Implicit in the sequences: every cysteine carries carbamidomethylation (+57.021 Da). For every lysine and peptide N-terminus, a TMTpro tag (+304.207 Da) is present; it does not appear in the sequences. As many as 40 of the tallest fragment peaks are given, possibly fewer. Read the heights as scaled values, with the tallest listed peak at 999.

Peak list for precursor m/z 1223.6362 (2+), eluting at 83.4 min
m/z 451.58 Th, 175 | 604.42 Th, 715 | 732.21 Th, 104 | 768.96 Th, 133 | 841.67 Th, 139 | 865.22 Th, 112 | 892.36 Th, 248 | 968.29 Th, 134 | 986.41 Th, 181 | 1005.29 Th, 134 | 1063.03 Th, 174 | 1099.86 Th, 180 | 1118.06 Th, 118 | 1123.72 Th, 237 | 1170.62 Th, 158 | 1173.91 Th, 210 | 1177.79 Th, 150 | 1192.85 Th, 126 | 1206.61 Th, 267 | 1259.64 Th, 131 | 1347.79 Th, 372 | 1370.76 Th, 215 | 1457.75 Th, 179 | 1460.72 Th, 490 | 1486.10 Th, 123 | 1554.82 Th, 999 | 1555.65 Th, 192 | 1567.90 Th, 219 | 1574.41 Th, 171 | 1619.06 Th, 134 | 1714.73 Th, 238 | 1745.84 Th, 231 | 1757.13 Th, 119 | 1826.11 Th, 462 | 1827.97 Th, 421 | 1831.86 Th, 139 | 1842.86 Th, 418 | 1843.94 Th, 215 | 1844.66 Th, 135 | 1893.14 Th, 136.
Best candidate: IADQCPSSLAIQENANALAR - 0.90
Formula: C96[13C]7H173N29[15N]2O35S
Precursor mass error: -1.2 ppm
Matched intensity: 54%
Bond coverage: 9 of 19
Peak annotations:
  986.41 y9
  1170.62 y11
  1370.76 y13
  1457.75 y14
  1554.82 y15
  1714.73 y16
  1842.86 y17
  604.42 b3
  732.21 b4
  892.36 b5
  1347.79 b10
  1460.72 b11
  1831.86 b14
  768.96 y15-H2O^2
  1259.64 b9-NH3
  1555.65 y15+i
  1843.94 y17+i

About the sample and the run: This sample is of Mus musculus origin. The sample: material: liver; mixed channels: liver from 8 mouse strains (129S1/SvImJ, A/J, C57BL/6J, CAST/EiJ, NOD/ShiLtJ, NZO/HlLtJ, PWK/PhJ, WSB/EiJ). The peptides result from digestion with trypsin. Instrument = Orbitrap Eclipse; fragmentation = CID. Expect fragment mass errors of up to 0.5 m/z.